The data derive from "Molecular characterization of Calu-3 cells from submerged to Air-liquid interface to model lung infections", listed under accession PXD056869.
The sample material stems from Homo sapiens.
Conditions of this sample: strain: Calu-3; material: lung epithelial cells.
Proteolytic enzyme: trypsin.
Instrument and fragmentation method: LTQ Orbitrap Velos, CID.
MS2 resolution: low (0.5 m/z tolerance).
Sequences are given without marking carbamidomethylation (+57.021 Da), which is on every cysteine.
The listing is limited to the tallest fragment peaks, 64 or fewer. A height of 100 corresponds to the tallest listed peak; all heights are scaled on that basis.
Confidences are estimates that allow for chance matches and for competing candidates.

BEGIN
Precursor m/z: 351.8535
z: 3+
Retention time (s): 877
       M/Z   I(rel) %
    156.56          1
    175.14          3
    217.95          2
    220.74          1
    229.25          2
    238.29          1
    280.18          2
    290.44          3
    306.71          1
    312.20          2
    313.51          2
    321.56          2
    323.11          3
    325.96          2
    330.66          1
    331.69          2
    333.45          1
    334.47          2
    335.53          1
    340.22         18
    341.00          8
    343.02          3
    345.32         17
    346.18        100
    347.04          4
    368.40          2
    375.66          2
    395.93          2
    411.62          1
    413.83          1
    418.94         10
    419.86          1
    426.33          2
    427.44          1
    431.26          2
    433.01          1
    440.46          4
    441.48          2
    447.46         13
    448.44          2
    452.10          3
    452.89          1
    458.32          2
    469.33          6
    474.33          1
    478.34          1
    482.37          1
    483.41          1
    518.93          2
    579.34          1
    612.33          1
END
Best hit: CGTRPGLHR
Reliability: 99%
Other candidates: none found
PTMs: only the fixed ones
Cleavages seen: 6 of 8
Source protein: IgGFc-binding protein (FCGBP, Q9Y6R7)
Neutral mass: 1052.539 Da
Cleavage: one end was not made by the enzyme
Stretches of unproven order: P5-L7
Peak assignments: 346.18 prec-H2O+++, 447.46 y8++, 418.94 y7++, 440.46 b8++, 290.44 y5++, 175.14 y1, 312.20 y2, 368.40 y6++